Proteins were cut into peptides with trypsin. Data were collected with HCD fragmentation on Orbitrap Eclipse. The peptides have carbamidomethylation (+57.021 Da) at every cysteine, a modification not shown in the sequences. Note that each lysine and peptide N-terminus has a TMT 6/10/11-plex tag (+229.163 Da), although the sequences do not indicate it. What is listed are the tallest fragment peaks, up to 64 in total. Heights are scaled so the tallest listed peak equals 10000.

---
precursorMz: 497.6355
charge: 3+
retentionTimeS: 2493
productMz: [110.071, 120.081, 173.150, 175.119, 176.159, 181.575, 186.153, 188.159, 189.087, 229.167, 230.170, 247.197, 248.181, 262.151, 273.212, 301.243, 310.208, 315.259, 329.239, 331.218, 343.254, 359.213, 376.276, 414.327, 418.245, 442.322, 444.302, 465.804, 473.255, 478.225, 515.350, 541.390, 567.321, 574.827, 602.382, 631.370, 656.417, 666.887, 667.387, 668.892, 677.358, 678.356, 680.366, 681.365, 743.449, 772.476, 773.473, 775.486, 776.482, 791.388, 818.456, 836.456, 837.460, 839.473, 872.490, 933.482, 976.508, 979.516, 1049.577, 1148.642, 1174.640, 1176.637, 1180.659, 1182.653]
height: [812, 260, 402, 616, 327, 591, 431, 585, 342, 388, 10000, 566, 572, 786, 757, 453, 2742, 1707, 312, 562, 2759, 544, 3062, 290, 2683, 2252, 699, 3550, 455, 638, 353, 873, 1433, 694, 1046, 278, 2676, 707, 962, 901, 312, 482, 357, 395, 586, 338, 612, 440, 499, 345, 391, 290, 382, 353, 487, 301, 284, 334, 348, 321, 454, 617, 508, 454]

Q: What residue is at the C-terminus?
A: Lysine (K).

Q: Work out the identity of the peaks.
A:
376.28 → y_1
310.21 → y_3(2+)
418.25 → y_5(2+)
1049.58 → y_7
1148.64 → y_8
574.83 → y_8(2+)
343.25 → b_1
442.32 → b_2
541.39 → b_3
656.42 → b_4
743.45 → b_5
872.49 → b_6
515.35 → y_2-NH3
602.38 → y_3-NH3
818.46 → y_5-NH3
933.48 → y_6-NH3
315.26 → a_1
414.33 → a_2
230.17 → cleaved tag

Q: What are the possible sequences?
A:
1. IVVDSESRK - secure, 99%

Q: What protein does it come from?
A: RNA-binding protein 26 (Rbm26, Q6NZN0), residues 488 to 496.